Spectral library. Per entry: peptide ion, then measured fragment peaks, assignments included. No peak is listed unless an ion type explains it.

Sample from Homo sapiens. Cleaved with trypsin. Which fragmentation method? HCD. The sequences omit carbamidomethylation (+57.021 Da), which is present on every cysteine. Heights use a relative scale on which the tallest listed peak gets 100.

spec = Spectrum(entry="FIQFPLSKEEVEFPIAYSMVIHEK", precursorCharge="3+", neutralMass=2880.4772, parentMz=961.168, Mz=[120.081, 129.103, 183.149, 211.144, 233.165, 258.143, 261.159, 267.108, 282.181, 389.218, 413.214, 508.287, 526.298, 536.282, 537.295, 610.322, 625.368, 644.341, 756.403, 843.437, 1006.507, 1059.533, 1077.546, 1173.617, 1219.637, 1287.678, 1434.754, 1447.730, 1594.806], RelativeIntensity=[65, 7, 36, 34, 52, 6, 26, 7, 35, 90, 61, 6, 29, 18, 6, 20, 8, 58, 25, 47, 61, 51, 67, 24, 27, 100, 11, 23, 12], label=["imm. F", "y1-H2O", "internal PL-CO", "internal PL", "a2", "y2-H2O", "b2", "internal HE", "internal PIA", "b3", "y3", "y4-H2O", "y4", "b4", "b9-NH3++", "b10++", "y5", "y11++", "y6", "y7", "y8", "y9-H2O", "y9", "y20++", "b10", "y11", "y12", "b12", "b13"])
Certainty: near certain, 99%

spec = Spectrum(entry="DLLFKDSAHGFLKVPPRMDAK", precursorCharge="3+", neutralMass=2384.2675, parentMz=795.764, Mz=[201.124, 218.150, 229.118, 242.186, 276.170, 342.202, 407.715, 514.267, 542.775, 597.282, 602.311, 616.310, 672.854, 717.371, 732.392, 736.901, 748.421, 777.430, 786.435, 797.404, 814.424, 827.447, 884.964, 913.493, 940.003, 949.011, 1022.546, 1027.534, 1041.586, 1079.089, 1084.572, 1154.670, 1231.626, 1301.749, 1344.710, 1358.762], RelativeIntensity=[45, 7, 55, 4, 8, 23, 5, 7, 17, 10, 12, 7, 7, 7, 4, 5, 5, 6, 8, 7, 100, 9, 20, 32, 4, 16, 20, 4, 22, 6, 7, 13, 6, 5, 4, 10], label=["a2", "y2", "b2", "internal LK", "internal FK", "b3", "y7++", "b9++", "b10++", "internal PPRMD", "y5-H2O", "b11++", "b12++", "y6", "b6", "b13++", "y13++", "b14-H2O++", "b14++", "y7-NH3", "y7", "y15++", "y16++", "y8", "y17-H2O++", "y17++", "y18++", "b9", "y9", "y19++", "b19++", "y10", "b11", "y11", "b12", "y12"])
Certainty: near certain, 99%

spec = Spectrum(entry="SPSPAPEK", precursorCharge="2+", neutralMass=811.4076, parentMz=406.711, Mz=[102.055, 129.102, 130.086, 147.113, 157.097, 185.092, 227.102, 254.113, 258.144, 271.152, 272.124, 276.155, 305.663, 314.668, 355.196, 363.194, 373.208, 395.192, 397.705, 444.245, 541.297, 610.318, 628.329, 725.382], RelativeIntensity=[8, 36, 16, 39, 84, 100, 11, 7, 5, 22, 19, 7, 21, 19, 6, 69, 54, 4, 10, 15, 67, 7, 60, 7], label=["imm. E", "y1-H2O", "y1-NH3", "y1", "a2", "b2", "internal PE", "b3-H2O", "y2-H2O", "y5++", "b3", "y2", "y6-H2O++", "y6++", "y3-H2O", "y7++", "y3", "internal PAPE", "precursor-H2O++", "y4", "y5", "y6-H2O", "y6", "y7"])
Certainty: near certain, 99%